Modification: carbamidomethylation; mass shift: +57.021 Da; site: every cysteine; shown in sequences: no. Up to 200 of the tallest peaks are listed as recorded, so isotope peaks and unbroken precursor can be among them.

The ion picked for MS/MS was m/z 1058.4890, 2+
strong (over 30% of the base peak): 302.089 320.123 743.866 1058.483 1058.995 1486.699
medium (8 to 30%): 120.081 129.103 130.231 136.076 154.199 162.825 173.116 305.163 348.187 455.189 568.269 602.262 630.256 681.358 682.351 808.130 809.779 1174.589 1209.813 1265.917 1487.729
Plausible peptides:
* FGDYFPGTGHIQDIGYGSGK - 90%
Modified residues: none
Calculated monoisotopic mass: 2114.9698 Da
Precursor mass error: -3.0 ppm
Intensity explained: 47%
Bond coverage: 6 of 19
Measured neutral mass: 2114.963 Da
Order not fixed by the main ion series: F1-D3, Y4-F5, P6-G9, H10-D13, G15-Y16, G17-K20
Fragment annotation:
m/z 348.187: y4
m/z 568.269: y6
m/z 681.358: y7
m/z 1174.589: y11
m/z 743.866: y15++
m/z 320.123: b3
m/z 630.256: b5
m/z 129.103: y1-H2O
m/z 602.262: a5
m/z 1058.483: parent++
m/z 120.081: Imm-F
m/z 136.076: Imm-Y

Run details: The sample originates from Arabidopsis thaliana. Recorded for this sample: strain: Columbia-0; genotype: wild type. Digestion of the proteins employed trypsin. MS2 spectra: HCD, acquired on Q Exactive HF.